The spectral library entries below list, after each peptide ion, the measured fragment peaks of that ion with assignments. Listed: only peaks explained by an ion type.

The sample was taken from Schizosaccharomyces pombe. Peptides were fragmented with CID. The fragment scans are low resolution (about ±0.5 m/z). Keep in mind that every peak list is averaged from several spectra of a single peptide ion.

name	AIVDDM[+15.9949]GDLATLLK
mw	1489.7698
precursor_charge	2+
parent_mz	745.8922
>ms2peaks
• 260.20 (int. 7) <y2>
• 284.20 (int. 4) <b3>
• 373.40 (int. 7) <y3>
• 399.20 (int. 4) <b4>
• 474.30 (int. 24) <y4>
• 545.40 (int. 15) <y5>
• 643.20 (int. 6) <b6-18>
• 645.00 (int. 14) <y12-18^2+>
• 653.90 (int. 100) <y12^2+>
• 658.50 (int. 11) <y6>
• 661.40 (int. 5) <b6>
• 718.40 (int. 8) <b7>
• 773.50 (int. 9) <y7>
• 830.50 (int. 24) <y8>
• 831.40 (int. 5) <y8 iso1>
• 833.40 (int. 10) <b8>
• 977.50 (int. 19) <y9>
• 978.60 (int. 5) <y9 iso1>
• 999.50 (int. 8) <b10-18>
• 1017.50 (int. 12) <b10>
• 1018.40 (int. 6) <b10 iso1>
• 1092.60 (int. 19) <y10>
• 1118.40 (int. 6) <b11>
• 1189.60 (int. 4) <y11-18>
• 1207.50 (int. 47) <y11>
• 1208.50 (int. 14) <y11 iso1>
• 1213.50 (int. 7) <b12-18>
• 1231.50 (int. 6) <b12>
• 1306.60 (int. 15) <y12>
• 1307.70 (int. 5) <y12 iso1>
• 1344.60 (int. 10) <b13>
• 1345.70 (int. 5) <b13 iso1>
Conf.: high, 99%

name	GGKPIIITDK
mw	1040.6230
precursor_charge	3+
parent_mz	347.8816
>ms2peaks
• 147.10 (int. 7) <y1>
• 238.70 (int. 41) <y4^2+>
• 243.10 (int. 14) <b3>
• 283.70 (int. 29) <b6^2+>
• 295.20 (int. 10) <y5^2+>
• 329.20 (int. 32) <y9^3+>
• 341.90 (int. 24) <precursor-18^3+>
• 363.20 (int. 47) <y3>
• 453.30 (int. 67) <b5>
• 454.20 (int. 5) <b5 iso1>
• 476.30 (int. 100) <y4>
• 477.20 (int. 7) <y4 iso1>
• 566.40 (int. 54) <b6>
• 567.50 (int. 8) <b6 iso1>
Conf.: high, 99%

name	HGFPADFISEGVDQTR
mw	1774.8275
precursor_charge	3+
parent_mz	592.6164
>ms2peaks
• 175.20 (int. 5) <y1>
• 276.20 (int. 19) <y2>
• 404.30 (int. 14) <y3>
• 437.20 (int. 10) <y8-18^2+>
• 443.10 (int. 37) <b8^2+>
• 446.30 (int. 19) <y8^2+>
• 486.90 (int. 28) <b9^2+>
• 519.30 (int. 75) <y4>
• 520.40 (int. 9) <y4 iso1>
• 542.30 (int. 55) <b10-18^2+>
• 551.20 (int. 19) <b10^2+>
• 618.30 (int. 30) <y5>
• 619.30 (int. 6) <y5 iso1>
• 625.30 (int. 18) <b6>
• 629.30 (int. 90) <b12^2+>
• 657.30 (int. 25) <y6-18>
• 658.40 (int. 9) <y6-18 iso1>
• 675.30 (int. 100) <y6>
• 676.40 (int. 17) <y6 iso1>
• 686.90 (int. 16) <b13^2+>
• 741.90 (int. 9) <b14-18^2+>
• 751.00 (int. 82) <b14^2+>
• 772.30 (int. 65) <b7>
• 773.40 (int. 21) <b7 iso1>
• 786.40 (int. 9) <y7-18>
• 787.50 (int. 5) <y7-18 iso1>
• 801.30 (int. 100) <b15^2+>
• 804.30 (int. 18) <y7>
• 873.40 (int. 19) <y8-18>
• 874.50 (int. 8) <y8-18 iso1>
• 885.40 (int. 57) <b8>
• 886.50 (int. 17) <b8 iso1>
• 891.40 (int. 36) <y8>
• 892.40 (int. 8) <y8 iso1>
• 954.40 (int. 10) <b9-18>
• 972.50 (int. 10) <b9>
• 1101.40 (int. 6) <b10>
• 1158.50 (int. 19) <b11>
• 1159.50 (int. 10) <b11 iso1>
Conf.: high, 99%